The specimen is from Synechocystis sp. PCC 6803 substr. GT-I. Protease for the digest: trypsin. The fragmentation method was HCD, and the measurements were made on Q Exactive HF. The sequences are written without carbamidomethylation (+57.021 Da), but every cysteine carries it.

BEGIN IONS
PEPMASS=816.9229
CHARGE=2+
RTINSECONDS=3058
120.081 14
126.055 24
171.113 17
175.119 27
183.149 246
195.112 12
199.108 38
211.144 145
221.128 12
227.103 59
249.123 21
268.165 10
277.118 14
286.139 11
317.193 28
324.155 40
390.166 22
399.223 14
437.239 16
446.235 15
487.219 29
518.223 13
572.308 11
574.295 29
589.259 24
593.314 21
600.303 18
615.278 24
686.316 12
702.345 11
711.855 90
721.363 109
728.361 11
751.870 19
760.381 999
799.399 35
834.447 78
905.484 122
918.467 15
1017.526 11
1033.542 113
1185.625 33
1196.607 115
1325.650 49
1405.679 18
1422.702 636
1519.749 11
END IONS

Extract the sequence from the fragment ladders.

The precursor, m/z 816.9229 with charge state 2+, has neutral mass 1631.831 Da.

Stepping through the y ions from the C-terminus, beginning from water plus a proton (19.018):
y1 175.119: +156.101 = R
y3 317.193: +142.074 = a mass that would fit A + A
y4 446.235: +129.042 = E
y5 574.295: +128.060 = Q
y6 721.363: +147.068 = F
y7 834.447: +113.084 = L/I
y8 905.484: +71.037 = A
y9 1033.542: +128.058 = Q
y10 1196.607: +163.065 = Y
y11 1325.650: +129.043 = E
y12 1422.702: +97.052 = P
y13 1519.749: +97.047 = P
Difference between MH+ and the last y ion: 113.09 = L/I

The b-ion series, read from the N-terminus, with a start of 1.007 (one proton):
b2 211.144: +210.137 = a gap (could be L/I + P, in either order)
b4 437.239: +226.095 = a gap (could be E + P, in either order)
b5 600.303: +163.064 = Y
b6 728.361: +128.058 = Q
b7 799.399: +71.038 = A

Partial sequence: LPPEYQALFQE(142.074 Da)R. Leu and Ile weigh the same, so both are written L.

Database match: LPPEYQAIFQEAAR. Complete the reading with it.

142.074 = AA (calculated 142.074)
Whole peptide: calculated 1631.831 Da, measured 1631.831.

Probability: 99%
Fragment matches:
120.081: imm. F
175.119: y1
183.149: a2
195.112: internal-PP
199.108: internal-PE-CO
211.144: b2
227.103: internal-PE
317.193: y3
324.155: internal-PPE
390.166: internal-PEY
437.239: b4
446.235: y4
487.219: internal-PPEY
518.223: internal-PEYQ
572.308: a5
574.295: y5
589.259: internal-PEYQA
600.303: b5
615.278: internal-PPEYQ
686.316: internal-PPEYQA
702.345: internal-PEYQAI
711.855: y12 2+
721.363: y6
728.361: b6
751.870: y13-NH3 2+
760.381: y13 2+
799.399: b7
834.447: y7
905.484: y8
1033.542: y9
1196.607: y10
1325.650: y11
1405.679: y12-NH3
1422.702: y12
1519.749: y13